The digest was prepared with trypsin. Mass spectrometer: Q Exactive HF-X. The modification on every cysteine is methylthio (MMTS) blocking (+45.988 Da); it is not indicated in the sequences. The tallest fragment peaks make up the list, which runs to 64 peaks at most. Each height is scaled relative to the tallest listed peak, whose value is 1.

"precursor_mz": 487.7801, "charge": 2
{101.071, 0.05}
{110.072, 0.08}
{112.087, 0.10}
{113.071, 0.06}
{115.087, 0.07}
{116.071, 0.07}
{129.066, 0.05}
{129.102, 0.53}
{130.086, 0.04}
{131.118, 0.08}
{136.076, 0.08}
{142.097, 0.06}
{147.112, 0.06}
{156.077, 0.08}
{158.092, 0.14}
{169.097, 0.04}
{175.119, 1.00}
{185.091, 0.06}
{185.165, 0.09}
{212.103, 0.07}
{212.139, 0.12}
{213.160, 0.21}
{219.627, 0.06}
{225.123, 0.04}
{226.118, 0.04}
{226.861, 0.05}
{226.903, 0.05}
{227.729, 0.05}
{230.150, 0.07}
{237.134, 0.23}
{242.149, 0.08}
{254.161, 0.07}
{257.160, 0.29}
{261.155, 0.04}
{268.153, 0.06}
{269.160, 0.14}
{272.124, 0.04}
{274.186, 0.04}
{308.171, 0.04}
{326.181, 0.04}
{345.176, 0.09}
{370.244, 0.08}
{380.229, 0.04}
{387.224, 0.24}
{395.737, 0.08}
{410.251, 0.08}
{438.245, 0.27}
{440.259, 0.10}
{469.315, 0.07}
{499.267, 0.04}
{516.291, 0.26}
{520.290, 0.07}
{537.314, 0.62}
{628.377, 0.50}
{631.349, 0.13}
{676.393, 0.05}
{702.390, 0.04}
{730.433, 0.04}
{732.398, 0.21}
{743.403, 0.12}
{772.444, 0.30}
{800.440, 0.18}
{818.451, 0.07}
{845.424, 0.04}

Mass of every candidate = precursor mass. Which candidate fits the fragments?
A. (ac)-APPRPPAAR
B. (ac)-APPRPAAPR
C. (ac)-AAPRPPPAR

Answer C: (ac)-AAPRPPPAR. Count the b and y ions that match: 2 for A, 2 for B and 10 for C.

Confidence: 95%
Assignments:
175.119: y1
440.259: y4
537.314: y5
269.160: y5^2
395.737: y7^2
185.091: b2
438.245: b4
219.627: b4^2
268.153: b5^2
800.440: b8
158.092: y1-NH3
326.181: y3-NH3
520.290: y5-NH3
676.393: y6-NH3
387.224: y7-NH3^2
410.251: a4
772.444: a8
112.087: imm. R-NH3